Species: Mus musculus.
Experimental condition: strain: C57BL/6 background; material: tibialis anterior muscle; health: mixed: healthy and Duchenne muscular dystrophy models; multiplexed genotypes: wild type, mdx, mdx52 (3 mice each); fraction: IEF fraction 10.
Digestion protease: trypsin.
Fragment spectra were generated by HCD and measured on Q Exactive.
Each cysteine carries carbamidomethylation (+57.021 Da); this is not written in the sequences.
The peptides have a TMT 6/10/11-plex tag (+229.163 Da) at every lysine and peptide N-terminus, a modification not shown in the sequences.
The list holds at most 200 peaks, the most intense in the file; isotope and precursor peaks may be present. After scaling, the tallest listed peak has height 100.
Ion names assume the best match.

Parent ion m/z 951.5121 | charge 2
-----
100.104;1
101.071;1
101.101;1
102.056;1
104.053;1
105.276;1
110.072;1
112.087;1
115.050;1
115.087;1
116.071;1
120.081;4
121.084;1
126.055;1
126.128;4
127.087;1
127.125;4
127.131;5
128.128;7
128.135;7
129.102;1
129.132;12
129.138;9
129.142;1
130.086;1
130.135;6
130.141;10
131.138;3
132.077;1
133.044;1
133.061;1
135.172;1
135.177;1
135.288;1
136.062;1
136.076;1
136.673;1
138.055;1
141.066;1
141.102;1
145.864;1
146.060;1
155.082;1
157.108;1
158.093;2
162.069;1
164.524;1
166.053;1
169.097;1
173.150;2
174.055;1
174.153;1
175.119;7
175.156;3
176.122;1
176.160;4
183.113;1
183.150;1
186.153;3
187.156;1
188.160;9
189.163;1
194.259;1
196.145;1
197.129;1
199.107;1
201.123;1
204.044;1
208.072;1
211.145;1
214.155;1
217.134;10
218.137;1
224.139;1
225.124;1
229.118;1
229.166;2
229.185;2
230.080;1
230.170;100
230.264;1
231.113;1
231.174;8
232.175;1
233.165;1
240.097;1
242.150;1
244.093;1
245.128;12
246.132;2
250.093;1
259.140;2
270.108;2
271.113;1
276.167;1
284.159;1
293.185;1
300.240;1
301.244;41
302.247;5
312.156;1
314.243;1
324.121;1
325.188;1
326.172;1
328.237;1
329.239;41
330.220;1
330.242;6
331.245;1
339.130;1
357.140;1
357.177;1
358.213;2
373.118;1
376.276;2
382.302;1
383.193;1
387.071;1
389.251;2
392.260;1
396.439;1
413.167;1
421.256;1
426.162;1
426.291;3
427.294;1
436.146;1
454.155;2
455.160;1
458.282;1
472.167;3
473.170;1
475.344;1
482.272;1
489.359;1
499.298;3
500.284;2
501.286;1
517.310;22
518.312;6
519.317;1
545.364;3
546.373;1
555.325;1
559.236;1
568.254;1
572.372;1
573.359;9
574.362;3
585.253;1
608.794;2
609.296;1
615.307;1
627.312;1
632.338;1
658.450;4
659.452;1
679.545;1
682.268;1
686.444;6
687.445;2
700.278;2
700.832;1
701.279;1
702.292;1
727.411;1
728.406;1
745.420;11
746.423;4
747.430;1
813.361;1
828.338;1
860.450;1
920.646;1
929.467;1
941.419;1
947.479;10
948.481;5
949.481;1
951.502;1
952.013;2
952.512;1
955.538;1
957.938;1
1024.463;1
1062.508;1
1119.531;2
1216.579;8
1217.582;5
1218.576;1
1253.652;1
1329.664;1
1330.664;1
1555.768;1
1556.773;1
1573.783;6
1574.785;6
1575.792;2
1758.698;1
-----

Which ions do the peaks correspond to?
175.12 y1 +R, 276.17 y2 +T, 389.25 y3 +L, 517.31 y4 +Q, 632.34 y5 +D, 745.42 y6 +L, 860.45 y7 +D, 947.48 y8 +S, 1062.51 y9 +D, 1119.53 y10 +G, 1216.58 y11 +P, 608.79 y11^2+, 1329.66 y12 +L, 1573.78 y14 +PF, 329.24 b1 +V, 426.29 b2 +P, 573.36 b3 +F, 686.44 b4 +L, 955.54 b7 +PGD, 157.11 y1-H2O, 158.09 y1-NH3, 259.14 y2-NH3, 499.30 y4-H2O, 500.28 y4-NH3, 615.31 y5-NH3, 727.41 y6-H2O, 929.47 y8-H2O, 1555.77 y14-H2O, 301.24 a1, 545.36 a3, 658.45 a4, 127.09 int PG-CO, 155.08 int PG, 183.15 int LP-CO, 201.12 int DL-CO, 211.15 int LP, 214.16 int QL-CO, 217.13 int PF-CO, 229.12 int DL, 242.15 int QL, 244.09 int DQ, 245.13 int PF, 270.11 int PGD, 357.14 int PGDS, 357.18 int LDQ, 358.21 int PFL, 383.19 int LPGD, 472.17 int PGDSD, 585.25 int PGDSDL, 627.31 int PFLPGD, 101.07 immonium Q, 112.09 immonium R-NH3, 120.08 immonium F, 230.17 whole tag, 126.13 tag reporter, 127.13 tag reporter, 127.13 tag reporter, 128.13 tag reporter, 128.14 tag reporter, 129.13 tag reporter, 129.14 tag reporter, 129.14 tag reporter, 130.14 tag reporter, 130.14 tag reporter, 131.14 tag reporter, 121.08 immonium F iso1, 176.12 y1 iso1, 218.14 int PF-CO iso1, 231.17 whole tag iso1, 232.18 whole tag iso2, 246.13 int PF iso1, 271.11 int PGD iso1, 302.25 a1 iso1, 330.24 b1 iso1, 331.25 b1 iso2, 427.29 b2 iso1, 473.17 int PGDSD iso1, 501.29 y4-NH3 iso1, 518.31 y4 iso1, 519.32 y4 iso2, 546.37 a3 iso1, 574.36 b3 iso1, 609.30 y11^2+ iso1, 659.45 a4 iso1, 687.45 b4 iso1, 746.42 y6 iso1, 747.43 y6 iso2, 948.48 y8 iso1, 949.48 y8 iso2, 1217.58 y11 iso1, 1218.58 y11 iso2, 1330.66 y12 iso1, 1556.77 y14-H2O iso1, 1574.79 y14 iso1, 1575.79 y14 iso2

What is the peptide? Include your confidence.
  VPFLPGDSDLDQLTR (near certain)